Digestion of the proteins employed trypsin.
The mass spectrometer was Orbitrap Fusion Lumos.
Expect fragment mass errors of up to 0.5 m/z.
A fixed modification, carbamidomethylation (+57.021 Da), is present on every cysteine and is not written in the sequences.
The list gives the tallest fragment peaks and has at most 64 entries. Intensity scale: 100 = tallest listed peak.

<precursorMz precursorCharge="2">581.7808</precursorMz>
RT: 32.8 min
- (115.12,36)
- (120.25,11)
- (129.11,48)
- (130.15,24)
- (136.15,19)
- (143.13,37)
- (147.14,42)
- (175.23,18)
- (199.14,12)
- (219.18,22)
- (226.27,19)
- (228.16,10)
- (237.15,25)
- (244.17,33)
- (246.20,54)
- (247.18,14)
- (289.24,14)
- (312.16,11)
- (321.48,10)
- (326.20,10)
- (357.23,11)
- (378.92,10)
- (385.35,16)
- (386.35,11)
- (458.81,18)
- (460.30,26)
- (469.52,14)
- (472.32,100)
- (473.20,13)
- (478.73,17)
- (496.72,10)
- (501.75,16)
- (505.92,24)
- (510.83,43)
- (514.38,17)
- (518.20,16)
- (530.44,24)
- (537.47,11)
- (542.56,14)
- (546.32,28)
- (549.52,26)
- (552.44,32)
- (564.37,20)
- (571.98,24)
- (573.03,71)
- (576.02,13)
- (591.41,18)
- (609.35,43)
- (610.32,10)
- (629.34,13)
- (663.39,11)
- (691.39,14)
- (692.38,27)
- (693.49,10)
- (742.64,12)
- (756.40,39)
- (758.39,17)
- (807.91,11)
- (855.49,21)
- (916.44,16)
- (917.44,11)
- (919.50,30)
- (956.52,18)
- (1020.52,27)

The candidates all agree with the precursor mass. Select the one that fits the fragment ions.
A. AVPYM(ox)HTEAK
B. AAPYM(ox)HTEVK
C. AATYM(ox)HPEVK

Answer: C
Count of matched b and y ions: 4 for A, 8 for B and 16 for C.

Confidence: secure
Peak labels:
- 472.32: y4
- 573.03: precursor-18^2+
- 246.20: y2
- 129.11: y1-18
- 510.83: y8^2+
- 609.35: y5
- 147.14: y1
- 756.40: y6
- 143.13: b2
- 115.12: a2
- 244.17: b3
- 919.50: y7
- 546.32: y9^2+
- 1020.52: y8
- 460.30: y7^2+
- 136.15: Imm-Y
- 591.41: y5-18
- 691.39: b6
- 473.20: y4 iso1
- 357.23: y3-18
- 378.92: y6^2+
- 228.16: y2-18
- 610.32: y5 iso1